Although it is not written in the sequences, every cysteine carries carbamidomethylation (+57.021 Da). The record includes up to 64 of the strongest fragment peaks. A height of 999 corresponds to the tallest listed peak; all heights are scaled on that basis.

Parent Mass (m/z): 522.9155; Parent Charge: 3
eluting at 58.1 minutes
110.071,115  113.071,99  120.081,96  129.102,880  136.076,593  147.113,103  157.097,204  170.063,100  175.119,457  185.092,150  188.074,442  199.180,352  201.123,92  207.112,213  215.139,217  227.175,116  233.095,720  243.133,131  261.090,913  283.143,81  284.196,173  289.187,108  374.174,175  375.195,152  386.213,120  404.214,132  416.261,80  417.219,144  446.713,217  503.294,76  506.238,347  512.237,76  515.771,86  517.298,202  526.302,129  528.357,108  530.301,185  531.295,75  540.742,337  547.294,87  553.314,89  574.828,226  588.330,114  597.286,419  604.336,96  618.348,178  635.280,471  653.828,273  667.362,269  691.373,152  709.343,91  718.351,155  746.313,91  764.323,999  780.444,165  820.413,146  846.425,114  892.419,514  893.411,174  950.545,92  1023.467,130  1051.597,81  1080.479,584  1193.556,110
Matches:
- MELLGMKEEMAER 0.99
Modified residues: none | Error: -0.3 ppm | Cleavages seen: 11 of 12 | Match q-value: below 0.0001 | Protein: Fe-S cluster assembly ATPase SufC (sufC, A0AAX1K0V3) | Residues the ladder does not order: A11-E12
Ion assignments: y1 (175.119); y3 (375.195); y4 (506.238); y5 (635.280); y6 (764.323); y7 (892.419); y7²⁺ (446.713); y8 (1023.467); y8²⁺ (512.237); y9 (1080.479); y9²⁺ (540.742); y10 (1193.556); y10²⁺ (597.286); y11²⁺ (653.828); y12²⁺ (718.351); b2 (261.090); b3 (374.174); y6-H2O (746.313); y12-H2O²⁺ (709.343); a2 (233.095); LL-CO internal (199.180); EL-CO internal (215.139); LL internal (227.175); EL internal (243.133); LLG internal (284.196)
Probably co-isolated: YAPSPTGLLHIGNAR (3+), giving y4 (417.219); y5 (530.301); y6 (667.362); y7 (780.444); y10 (1051.597)

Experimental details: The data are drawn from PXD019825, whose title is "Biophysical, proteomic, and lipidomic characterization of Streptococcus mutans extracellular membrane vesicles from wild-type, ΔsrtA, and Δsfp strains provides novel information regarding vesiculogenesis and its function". Organism of origin: Streptococcus mutans serotype C. Sample details: material: cytoplasmic membrane; medium: Terleckyj defined medium; genotype: sfp deletion. Peptides were produced with trypsin as the protease. Acquisition instrument: Q Exactive HF.